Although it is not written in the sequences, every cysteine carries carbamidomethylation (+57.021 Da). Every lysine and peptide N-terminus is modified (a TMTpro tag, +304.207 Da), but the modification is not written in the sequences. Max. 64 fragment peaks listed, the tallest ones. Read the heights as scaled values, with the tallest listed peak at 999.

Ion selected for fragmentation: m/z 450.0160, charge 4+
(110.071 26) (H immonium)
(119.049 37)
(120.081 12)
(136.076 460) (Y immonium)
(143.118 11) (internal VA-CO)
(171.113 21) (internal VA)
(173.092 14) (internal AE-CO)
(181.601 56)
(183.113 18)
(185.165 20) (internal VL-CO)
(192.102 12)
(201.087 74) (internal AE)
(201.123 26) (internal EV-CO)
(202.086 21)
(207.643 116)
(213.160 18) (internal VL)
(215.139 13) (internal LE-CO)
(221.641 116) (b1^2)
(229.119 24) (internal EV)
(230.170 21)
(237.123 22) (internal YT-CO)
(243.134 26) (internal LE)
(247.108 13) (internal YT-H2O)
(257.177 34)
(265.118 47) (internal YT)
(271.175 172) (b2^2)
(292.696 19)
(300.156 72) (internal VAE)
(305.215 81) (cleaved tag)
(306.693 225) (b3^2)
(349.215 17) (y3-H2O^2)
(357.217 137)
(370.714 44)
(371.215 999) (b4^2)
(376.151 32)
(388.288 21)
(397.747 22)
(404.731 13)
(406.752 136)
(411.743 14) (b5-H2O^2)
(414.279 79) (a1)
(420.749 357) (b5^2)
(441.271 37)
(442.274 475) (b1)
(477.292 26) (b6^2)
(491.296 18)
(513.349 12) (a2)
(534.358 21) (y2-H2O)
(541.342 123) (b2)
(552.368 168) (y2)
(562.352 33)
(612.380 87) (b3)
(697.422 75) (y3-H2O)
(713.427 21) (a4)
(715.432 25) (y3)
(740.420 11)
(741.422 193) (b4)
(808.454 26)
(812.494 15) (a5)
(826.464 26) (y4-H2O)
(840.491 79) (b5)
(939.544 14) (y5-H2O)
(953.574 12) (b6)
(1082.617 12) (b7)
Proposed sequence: HVAEVLEYTK (confident)
PTMs: only the fixed ones
Theoretical neutral mass: 1796.0329 Da
Mass error: +1.1 ppm
Backbone bonds with an ion: 8 of 9
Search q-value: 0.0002
Protein: Eukaryotic translation initiation factor 2 subunit 1 (Eif2s1, Q6ZWX6)
Position in protein: 114-123
Measured neutral mass: 1796.035 Da
Residues whose order the peaks leave open: T9-K10

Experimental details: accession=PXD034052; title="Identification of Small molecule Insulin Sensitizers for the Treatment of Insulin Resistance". Organism of origin: Mus musculus. Sample conditions: multiplex: pooled TMTpro-16plex channels of mixed experimental conditions. The digestion used trypsin. Fragmentation by HCD; spectra measured on Orbitrap Eclipse.